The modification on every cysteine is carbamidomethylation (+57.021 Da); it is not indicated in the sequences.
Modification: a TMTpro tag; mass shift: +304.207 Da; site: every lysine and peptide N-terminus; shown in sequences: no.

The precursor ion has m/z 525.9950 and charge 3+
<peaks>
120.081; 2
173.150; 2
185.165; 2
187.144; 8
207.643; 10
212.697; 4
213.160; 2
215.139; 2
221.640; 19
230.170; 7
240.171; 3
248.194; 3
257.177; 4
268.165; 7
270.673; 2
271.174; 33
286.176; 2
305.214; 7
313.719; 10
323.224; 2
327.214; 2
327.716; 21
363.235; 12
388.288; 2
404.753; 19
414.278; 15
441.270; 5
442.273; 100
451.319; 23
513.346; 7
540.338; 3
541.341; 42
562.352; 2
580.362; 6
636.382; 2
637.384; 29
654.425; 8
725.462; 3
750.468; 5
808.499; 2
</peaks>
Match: HVLATLGEK
Confidence: confident
Other possibilities: none
Modified residues: only the fixed ones; Molecular formula: C59[13C]14H124N14[15N]4O19; Calculated mass: 1574.9641 Da; Precursor error: -0.6 ppm; Share of listed intensity explained: 86%; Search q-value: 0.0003; Observed mass: 1574.963 Da; Order taken from the database: none
Ions assigned:
185.165 → internal VL-28
187.144 → internal TL-28
213.160 → internal VL
215.139 → internal TL
221.640 → b1(2+)
268.165 → internal LAT-18
271.174 → b2(2+)
286.176 → internal LAT
305.214 → tag ion
327.716 → b3(2+)
363.235 → b4(2+)
404.753 → b5-18(2+)
414.278 → a1
442.273 → b1
451.319 → y1
513.346 → a2
541.341 → b2
562.352 → y2-18
580.362 → y2
637.384 → y3
654.425 → b3
725.462 → b4
750.468 → y4
808.499 → b5-18

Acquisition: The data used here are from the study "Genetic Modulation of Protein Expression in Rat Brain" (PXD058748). This sample is of Rattus norvegicus origin. Sample details: material: whole brain. The enzyme used for digestion was trypsin. Peptides were fragmented with HCD and the spectra were recorded on Orbitrap Fusion.